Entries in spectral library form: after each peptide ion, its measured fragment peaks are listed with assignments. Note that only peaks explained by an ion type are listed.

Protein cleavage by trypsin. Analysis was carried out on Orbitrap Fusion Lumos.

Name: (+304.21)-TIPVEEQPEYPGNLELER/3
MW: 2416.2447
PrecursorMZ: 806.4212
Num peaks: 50
136.076 4 imm Y
175.119 7 y(1)
199.108 10 internal PE-28
209.092 2 internal PE-18
227.102 29 internal PE
240.098 8 internal EQ-18
241.081 10 internal EE-18
258.107 5 internal EQ
259.092 5 internal EE
269.124 4 internal PGN
326.170 14 internal PVE
369.140 4 internal EEQ-18
382.208 2 internal PGNL
387.150 2 internal EEQ
390.165 11 internal PEY
406.263 25 b(1)
417.245 6 y(3)
455.212 6 internal PVEE
464.248 12 y(8)^2
491.352 8 a(2)
501.336 8 b(2)-18
511.251 4 internal PGNLE
519.348 100 b(2)
545.778 5 y(9)^2
546.284 10 y(4)
583.270 6 internal PVEEQ
616.398 3 b(3)
658.825 3 y(11)^2
659.327 4 y(11)^2 13C
687.474 8 a(4)
713.851 4 y(12)-18^2
714.351 5 y(12)-18^2 13C
715.469 47 b(4)
773.413 4 y(6)
816.518 2 a(5)
830.436 12 y(7)
844.510 28 b(5)
910.461 4 y(8)-17
927.487 82 y(8)
945.555 2 a(6)
973.555 19 b(6)
1073.613 3 a(7)
1090.550 21 y(9)
1101.612 18 b(7)
1201.588 2 y(10)-18
1219.595 8 y(10)
1299.631 3 y(11)-17
1316.647 53 y(11)
1427.675 2 y(12)-17
1428.683 3 y(12)-17 13C
Assignment confidence: secure, 99%

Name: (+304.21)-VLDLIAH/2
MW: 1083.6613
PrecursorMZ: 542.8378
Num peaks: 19
110.071 19 imm H
156.076 58 y(1)
209.103 8 y(2)-18
227.113 34 y(2)
229.118 1 internal LD
305.213 4 tag ion
340.197 3 y(3)
342.202 2 internal LDL
376.287 7 a(1)
404.282 21 b(1)
453.281 3 y(4)
517.366 9 b(2)
632.393 100 b(3)
681.389 1 y(6)
717.482 8 a(4)
745.476 78 b(4)
830.566 6 a(5)
858.560 24 b(5)
929.597 10 b(6)
Assignment confidence: secure, 99%

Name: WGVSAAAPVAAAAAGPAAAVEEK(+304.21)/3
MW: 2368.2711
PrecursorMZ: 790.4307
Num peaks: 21
226.118 15 internal AGP
240.133 25 internal AAP
244.107 18 b(2)
311.171 14 internal AAAP
339.202 13 internal AAPV
451.321 100 y(1)
481.277 15 internal PVAAAA
562.351 15 y(2)-18
580.362 80 y(2)
643.318 33 b(7)
691.395 17 y(3)-18
709.405 99 y(3)
808.469 72 y(4)
879.507 62 y(5)
910.478 16 b(10)
950.547 18 y(6)
981.512 12 b(11)
1123.594 11 b(13)
1175.666 19 y(9)
1251.648 20 b(15)
1419.745 11 b(17)
Assignment confidence: secure, 99%

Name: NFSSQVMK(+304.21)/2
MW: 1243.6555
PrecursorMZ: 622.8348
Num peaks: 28
120.081 11 imm F
216.097 6 internal SQ
234.123 44 a(2)
245.092 12 b(2)-17
262.118 34 b(2)
285.119 4 internal SSQ-18
303.129 6 internal SSQ
305.213 4 tag ion
315.166 2 internal SQV
331.139 13 b(3)-18
332.124 5 b(3)-17
349.150 11 b(3)
402.198 3 internal SSQV
418.172 5 b(4)-18
451.319 55 y(1)
546.228 3 b(5)-18
547.214 2 b(5)-17
564.239 2 b(5)
582.359 100 y(2)
663.304 2 b(6)
681.428 47 y(3)
791.473 2 y(4)-18
792.459 8 y(4)-17
809.485 11 y(4)
879.495 1 y(5)-17
896.518 13 y(5)
966.521 2 y(6)-17
983.549 15 y(6)
Assignment confidence: secure, 99%

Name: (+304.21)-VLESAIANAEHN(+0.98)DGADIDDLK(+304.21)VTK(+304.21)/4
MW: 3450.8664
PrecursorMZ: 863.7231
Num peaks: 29
110.071 33 imm H
305.215 40 tag ion
404.284 40 b(1)
451.321 50 y(1)
517.369 22 b(2)
552.367 42 y(2)
598.914 89 y(5)^2
646.406 24 b(3)
651.438 31 y(3)
656.430 51 y(6)^2
717.393 80 y(14)^3
720.392 35 b(11)^2
733.451 32 b(4)
770.487 30 y(8)^2
770.986 34 y(8)^2 13C
777.914 35 b(12)^2
804.474 88 b(5)
859.468 67 precursor-17^4
859.721 50 precursor-17^4 13C
917.557 89 b(6)
949.539 77 y(12)^2
956.968 22 b(16)^2
988.605 42 b(7)
1007.049 100 y(13)^2
1075.590 43 y(14)^2
1102.652 24 b(8)
1173.692 26 b(9)
1268.182 23 y(18)^2
1302.731 64 b(10)
Assignment confidence: secure, 99%

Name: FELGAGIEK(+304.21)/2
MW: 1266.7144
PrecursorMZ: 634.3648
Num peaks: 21
120.080 24 imm F
242.149 6 internal LGA
249.123 39 a(2)
277.118 53 b(2)
299.171 12 internal LGAG
300.156 5 internal ELG
305.215 6 tag ion
372.191 3 b(3)-18
390.201 3 b(3)
430.761 3 y(6)-18^2
451.319 59 y(1)
557.272 3 b(6)-18
562.353 17 y(2)-18
575.284 3 b(6)
580.362 100 y(2)
693.447 22 y(3)
750.467 70 y(4)
821.506 15 y(5)
860.516 3 y(6)-18
878.524 34 y(6)
991.612 9 y(7)
Assignment confidence: secure, 99%